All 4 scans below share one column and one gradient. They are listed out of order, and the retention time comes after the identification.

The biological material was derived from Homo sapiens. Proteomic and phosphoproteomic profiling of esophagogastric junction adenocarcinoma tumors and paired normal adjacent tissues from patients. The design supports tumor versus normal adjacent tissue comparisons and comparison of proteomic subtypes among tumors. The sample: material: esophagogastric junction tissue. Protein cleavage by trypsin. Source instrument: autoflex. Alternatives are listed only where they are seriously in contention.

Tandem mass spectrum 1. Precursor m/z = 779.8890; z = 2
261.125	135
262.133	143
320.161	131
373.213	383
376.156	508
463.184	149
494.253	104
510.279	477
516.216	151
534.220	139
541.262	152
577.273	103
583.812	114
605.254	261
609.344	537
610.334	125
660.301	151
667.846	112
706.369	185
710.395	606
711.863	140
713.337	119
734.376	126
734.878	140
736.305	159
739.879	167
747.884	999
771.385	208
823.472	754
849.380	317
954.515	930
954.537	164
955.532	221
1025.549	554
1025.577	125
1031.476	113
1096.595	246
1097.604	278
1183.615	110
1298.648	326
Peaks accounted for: 261.125: b2; 373.213: y3; 376.156: b3; 463.184: b4; 510.279: y4; 516.216: b5-18; 534.220: b5; 541.262: b6-64; 605.254: b6; 609.344: y5; 706.369: y13(2+); 710.395: y6; 736.305: b7; 747.884: precursor-64(2+); 771.385: precursor-17(2+); 823.472: y7; 849.380: b8; 954.515: y8; 1025.549: y9; 1031.476: b10-18; 1096.595: y10; 1097.604: y10 iso1; 1183.615: y11; 1298.648: y12
Best hit: M[Oxidation]LDSAAMITVHTPR
Assignment confidence: 99%
Elution time: 37.0 minutes

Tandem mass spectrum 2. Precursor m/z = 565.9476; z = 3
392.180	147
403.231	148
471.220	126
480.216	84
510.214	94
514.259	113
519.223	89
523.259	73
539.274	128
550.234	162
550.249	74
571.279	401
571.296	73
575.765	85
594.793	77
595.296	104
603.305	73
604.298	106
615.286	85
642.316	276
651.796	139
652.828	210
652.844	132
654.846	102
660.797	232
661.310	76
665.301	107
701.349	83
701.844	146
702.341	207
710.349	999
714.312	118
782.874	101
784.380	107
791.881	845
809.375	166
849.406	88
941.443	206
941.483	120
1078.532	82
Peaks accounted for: 392.180: b3; 471.220: b8(2+); 480.216: int(DVQH); 514.259: y5; 539.274: y11(2+); 571.279: y6; 594.793: y12-17(2+); 595.296: y12-17(2+) iso1; 603.305: y12(2+); 642.316: y7; 652.844: y13(2+); 701.349: y14-18(2+); 701.844: y14-17(2+); 702.341: y14-17(2+) iso1; 710.349: y14(2+); 782.874: y15-18(2+); 791.881: y15(2+); 941.443: b8
Best hit: IYDVQHANLAGTLSGH
Assignment confidence: 99%
Elution time: 40.6 minutes

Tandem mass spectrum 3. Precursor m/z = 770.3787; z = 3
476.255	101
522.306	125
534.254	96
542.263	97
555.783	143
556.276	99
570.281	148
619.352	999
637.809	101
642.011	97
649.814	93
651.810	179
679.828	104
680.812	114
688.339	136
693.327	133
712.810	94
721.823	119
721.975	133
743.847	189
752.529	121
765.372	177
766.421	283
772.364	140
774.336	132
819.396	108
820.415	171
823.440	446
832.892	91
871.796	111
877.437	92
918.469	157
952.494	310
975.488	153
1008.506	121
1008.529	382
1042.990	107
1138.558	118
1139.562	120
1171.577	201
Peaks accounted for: 476.255: y8(2+); 522.306: y4; 619.352: y5; 679.828: b12(2+); 743.847: b13(2+); 766.421: y6; 772.364: b14(2+); 819.396: b7; 823.440: y7; 918.469: b8; 975.488: b9; 1008.529: y9; 1138.558: b10; 1139.562: b10 iso1; 1171.577: y10
Best hit: PKPDYFAVGYYGQGFPSFLR
Assignment confidence: 99%
Elution time: 76.9 minutes

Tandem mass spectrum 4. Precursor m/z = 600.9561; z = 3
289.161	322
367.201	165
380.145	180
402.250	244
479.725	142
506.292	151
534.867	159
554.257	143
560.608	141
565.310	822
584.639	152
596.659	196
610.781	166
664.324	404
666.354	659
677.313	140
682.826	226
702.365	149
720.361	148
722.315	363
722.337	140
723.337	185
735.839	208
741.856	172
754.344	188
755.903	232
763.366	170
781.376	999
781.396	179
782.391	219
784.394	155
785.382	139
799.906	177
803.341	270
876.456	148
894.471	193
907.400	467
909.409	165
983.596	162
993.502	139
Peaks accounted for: 289.161: y3; 380.145: int(DTY); 402.250: y4; 565.310: y5; 664.324: b6; 666.354: y6; 682.826: y12-17(2+); 763.366: y7-18; 781.376: y7; 785.382: b14(2+); 876.456: y8-18; 894.471: y8; 907.400: b8
Best hit: NAPHLMQDLDTYLGGR
Assignment confidence: 99%
Elution time: 60.7 minutes